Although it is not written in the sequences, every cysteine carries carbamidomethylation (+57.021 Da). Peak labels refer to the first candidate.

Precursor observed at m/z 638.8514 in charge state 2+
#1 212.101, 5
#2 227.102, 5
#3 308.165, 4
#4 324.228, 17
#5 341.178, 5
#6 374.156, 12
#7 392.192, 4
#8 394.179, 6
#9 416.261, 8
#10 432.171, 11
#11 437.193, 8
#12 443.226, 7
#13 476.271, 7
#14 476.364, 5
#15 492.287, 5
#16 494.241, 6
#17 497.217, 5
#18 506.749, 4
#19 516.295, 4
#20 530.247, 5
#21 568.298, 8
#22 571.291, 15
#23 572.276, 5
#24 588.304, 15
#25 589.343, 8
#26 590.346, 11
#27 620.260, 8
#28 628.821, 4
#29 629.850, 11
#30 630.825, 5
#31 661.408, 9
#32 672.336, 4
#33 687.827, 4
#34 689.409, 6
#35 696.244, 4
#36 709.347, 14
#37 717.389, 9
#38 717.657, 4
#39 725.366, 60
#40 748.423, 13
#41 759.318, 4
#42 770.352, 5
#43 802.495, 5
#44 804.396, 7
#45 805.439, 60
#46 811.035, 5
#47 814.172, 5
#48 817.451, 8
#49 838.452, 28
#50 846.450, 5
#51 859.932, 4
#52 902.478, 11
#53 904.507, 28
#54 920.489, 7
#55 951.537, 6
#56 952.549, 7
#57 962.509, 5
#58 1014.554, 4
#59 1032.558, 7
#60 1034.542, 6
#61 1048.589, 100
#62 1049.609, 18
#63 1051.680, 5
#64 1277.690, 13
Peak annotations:
mz,ion
588.304,y5
725.366,y6
838.452,y7
951.537,y8
476.271,y8^2+
1048.589,y9
817.451,b7
443.226,y4-NH3
629.850,p-H2O^2+
324.228,int. PLI
589.343,int. PLIHQ
952.549,y8 M+1
Suggested sequence: EVPLIHQQQGK
Estimated confidence: firm, 99%
Molecular formula: C56H93N17O17
Calculated monoisotopic mass: 1275.6935 Da
Error: -4.1 ppm
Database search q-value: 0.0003
Protein: Stabilizer of axonemal microtubules 4 (Saxo4, Q148A4)
Organism: Mus musculus
Precursor neutral mass: 1275.688 Da
Order not fixed by the main ion series: E1-V2, Q8-K11

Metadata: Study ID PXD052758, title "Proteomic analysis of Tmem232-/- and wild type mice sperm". The biological source of the sample is Mus musculus. Protease: trypsin. Acquired on timsTOF Pro. Peaks come from MaxQuant's processed lists, in which most multiply charged fragments are given as 1+.